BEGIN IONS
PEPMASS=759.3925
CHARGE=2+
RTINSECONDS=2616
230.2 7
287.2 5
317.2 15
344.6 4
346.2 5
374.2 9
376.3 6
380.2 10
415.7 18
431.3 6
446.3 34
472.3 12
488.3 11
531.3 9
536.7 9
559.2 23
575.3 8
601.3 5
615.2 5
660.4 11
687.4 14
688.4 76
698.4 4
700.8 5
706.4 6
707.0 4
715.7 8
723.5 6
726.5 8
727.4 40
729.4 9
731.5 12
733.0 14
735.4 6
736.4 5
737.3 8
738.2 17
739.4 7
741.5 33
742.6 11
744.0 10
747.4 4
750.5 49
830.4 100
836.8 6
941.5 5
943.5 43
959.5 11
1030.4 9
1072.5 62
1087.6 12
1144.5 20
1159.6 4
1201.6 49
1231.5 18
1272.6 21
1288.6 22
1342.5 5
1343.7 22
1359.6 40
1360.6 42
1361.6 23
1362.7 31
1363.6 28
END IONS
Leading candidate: [+229.1629]-GSGGAEAALEEAAR
Conf.: 99%
Chemical formula: C59[13C]4H105N18[15N]O24; Monoisotopic mass: 1516.7684 Da; Explained intensity: 58%; Cleavages seen: 12 of 13; Taxon: Homo sapiens; Neutral mass: 1516.770 Da; Residues whose order the peaks leave open: A8-L9
Peak identities:
b1: 287.2
y3: 317.2
a2: 346.2
b2: 374.2
y7(2+): 380.2
y8(2+): 415.7
b3: 431.3
y4: 446.3
b4: 488.3
a5: 531.3
b5: 559.2
y5: 575.3
a6: 660.4
y6 or b6: 688.4
p-H2O(2+): 750.5
y8: 830.4
y9-H2O: 941.5
b9: 943.5
y9: 959.5
y10: 1030.4
b10: 1072.5
y11: 1087.6
y12: 1144.5
b11: 1201.6
y13: 1231.5
b12: 1272.6
b13: 1343.7

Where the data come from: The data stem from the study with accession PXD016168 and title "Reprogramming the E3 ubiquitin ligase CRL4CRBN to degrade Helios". Species: Homo sapiens. Conditions of this sample: run type: fraction series; strain: Jurkat; material: cells; health: T-cell acute lymphoblastic leukemia cell line; time: 4 hours; tmt channels: vehicle (DMSO) x3, ALV1 1 µM, ALV2 1 µM; fraction: 2. Enzyme: trypsin. Spectra were acquired by CID fragmentation; the instrument was Orbitrap Fusion Lumos. MS2 resolution: low (0.5 m/z tolerance).